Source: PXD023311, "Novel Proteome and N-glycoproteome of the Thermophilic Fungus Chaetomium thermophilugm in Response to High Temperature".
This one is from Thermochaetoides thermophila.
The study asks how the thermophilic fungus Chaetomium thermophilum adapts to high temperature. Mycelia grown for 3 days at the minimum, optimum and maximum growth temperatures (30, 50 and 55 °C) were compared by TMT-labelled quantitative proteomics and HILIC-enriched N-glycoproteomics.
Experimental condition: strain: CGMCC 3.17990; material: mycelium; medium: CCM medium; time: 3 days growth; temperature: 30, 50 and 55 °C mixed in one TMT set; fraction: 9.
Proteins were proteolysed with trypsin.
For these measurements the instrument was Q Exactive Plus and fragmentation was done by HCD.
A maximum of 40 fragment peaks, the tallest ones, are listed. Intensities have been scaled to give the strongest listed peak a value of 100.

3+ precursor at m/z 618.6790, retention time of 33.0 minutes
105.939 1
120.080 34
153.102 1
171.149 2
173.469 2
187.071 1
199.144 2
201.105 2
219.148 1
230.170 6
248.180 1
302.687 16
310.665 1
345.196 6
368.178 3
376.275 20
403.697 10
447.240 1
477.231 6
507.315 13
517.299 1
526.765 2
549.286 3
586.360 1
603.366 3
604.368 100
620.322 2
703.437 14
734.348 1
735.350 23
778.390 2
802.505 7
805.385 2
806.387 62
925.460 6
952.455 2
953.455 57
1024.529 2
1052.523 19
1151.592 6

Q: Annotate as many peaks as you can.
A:
376.275 y(1) +K(+229.16)
507.315 y(2) +M
604.368 y(3) +P
302.687 y(3)^2
703.437 y(4) +V
802.505 y(5) +V
345.196 b(1) +(+229.16)-N(+0.98)
549.286 b(3) +GF
620.322 b(4) +A
735.350 b(5) +D
806.387 b(6) +A
953.455 b(7) +F
1052.523 b(8) +V
1151.592 b(9) +V
586.360 y(3)-18
778.390 a(6)
925.460 a(7)
1024.529 a(8)
171.149 internal VV-28
187.071 internal AD
199.144 internal VV
120.080 immonium F
230.170 whole tag

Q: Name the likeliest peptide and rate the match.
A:
#1 (+229.16)-N(+0.98)GFADAFVVVPMK(+229.16) (prob. 0.99)

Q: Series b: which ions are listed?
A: b1, b3, b4, b5, b6, b7, b8 and b9.

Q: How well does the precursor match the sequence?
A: By calculation the m/z is 618.6794, which means an error of -0.6 ppm.